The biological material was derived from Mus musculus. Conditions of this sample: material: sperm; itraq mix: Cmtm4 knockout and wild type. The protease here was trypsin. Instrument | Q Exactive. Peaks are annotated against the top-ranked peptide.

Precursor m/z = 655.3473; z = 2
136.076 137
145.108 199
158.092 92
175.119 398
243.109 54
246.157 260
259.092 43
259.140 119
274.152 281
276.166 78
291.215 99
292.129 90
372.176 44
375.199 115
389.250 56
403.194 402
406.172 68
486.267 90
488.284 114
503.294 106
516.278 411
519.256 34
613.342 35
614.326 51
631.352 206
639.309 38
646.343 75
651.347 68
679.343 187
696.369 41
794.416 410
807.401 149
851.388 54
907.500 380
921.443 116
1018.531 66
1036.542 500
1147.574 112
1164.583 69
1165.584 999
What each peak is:
mz,ion
136.076,imm. Y
145.108,intact tag
158.092,y1-NH3
175.119,y1
243.109,internal QN
246.157,a1
259.140,y2-NH3
274.152,b1
276.166,y2
292.129,internal YQ
375.199,a2
389.250,y3
403.194,b2
406.172,internal YQN
486.267,y4-NH3
488.284,a3
503.294,y4
516.278,b3
519.256,internal LYQN
613.342,y5-H2O
614.326,y5-NH3
631.352,y5
646.343,parent-H2O^2+
651.347,a4
679.343,b4
794.416,y6
807.401,b5
907.500,y7
921.443,b6
1018.531,y8-H2O
1036.542,y8
Possible identities:
- (+144.10)-EELYQNLTR: 99%
Modified residues: an iTRAQ 4-plex tag on the N-terminus; Formula: C54[13C]3H92N15[15N]O19; Theoretical neutral mass: 1308.6796 Da; Precursor mass error: +0.4 ppm; Matched intensity: 78%; Protein match: Spectrin alpha chain, non-erythrocytic 1 (Sptan1, P16546); Protein positions: 2427-2435; Organism: Mus musculus; Precursor neutral mass: 1308.680 Da; Residues whose order the peaks leave open: none